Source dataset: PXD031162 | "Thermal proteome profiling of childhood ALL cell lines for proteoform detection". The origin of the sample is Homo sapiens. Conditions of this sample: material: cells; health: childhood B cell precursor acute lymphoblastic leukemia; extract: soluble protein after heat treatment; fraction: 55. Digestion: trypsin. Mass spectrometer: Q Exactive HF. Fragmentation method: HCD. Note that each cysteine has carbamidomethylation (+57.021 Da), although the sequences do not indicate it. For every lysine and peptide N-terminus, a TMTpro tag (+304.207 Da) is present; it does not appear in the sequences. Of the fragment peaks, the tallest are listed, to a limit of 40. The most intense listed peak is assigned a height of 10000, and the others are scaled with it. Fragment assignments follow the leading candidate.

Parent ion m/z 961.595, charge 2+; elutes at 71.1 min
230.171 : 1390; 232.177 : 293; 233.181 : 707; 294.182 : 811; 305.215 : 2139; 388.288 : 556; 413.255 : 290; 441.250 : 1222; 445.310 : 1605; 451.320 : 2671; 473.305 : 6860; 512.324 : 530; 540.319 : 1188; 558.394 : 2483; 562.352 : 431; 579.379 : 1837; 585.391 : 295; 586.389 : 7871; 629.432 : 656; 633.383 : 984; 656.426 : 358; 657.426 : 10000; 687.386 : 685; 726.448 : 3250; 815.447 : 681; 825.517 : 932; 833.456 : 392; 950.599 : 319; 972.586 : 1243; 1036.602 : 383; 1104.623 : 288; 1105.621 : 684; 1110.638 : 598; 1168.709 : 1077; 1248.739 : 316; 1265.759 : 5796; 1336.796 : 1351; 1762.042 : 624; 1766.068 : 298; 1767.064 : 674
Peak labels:
451.320: y1
579.379: y2
726.448: y3
825.517: y4
972.586: y5
1168.709: y7
1265.759: y8
633.383: y8^2
1336.796: y9
473.305: b2
586.389: b3
657.426: b4
950.599: b7
562.352: y2-17
1248.739: y8-17
445.310: a2
558.394: a3
629.432: a4
294.182: PPV internal
441.250: PPVF internal
540.319: PPVFV internal
687.386: PPVFVF internal
305.215: tag ion
Assignment: PAIAPPVFVFQK (prob. 0.99)
Mods: only the fixed ones; Molecular formula: C82[13C]14H150N16[15N]4O20; Calculated monoisotopic mass: 1921.1686 Da; Cleavages seen: 9 of 11; Protein: Ran-binding protein 3 (RANBP3, Q9H6Z4); Precursor neutral mass: 1921.175 Da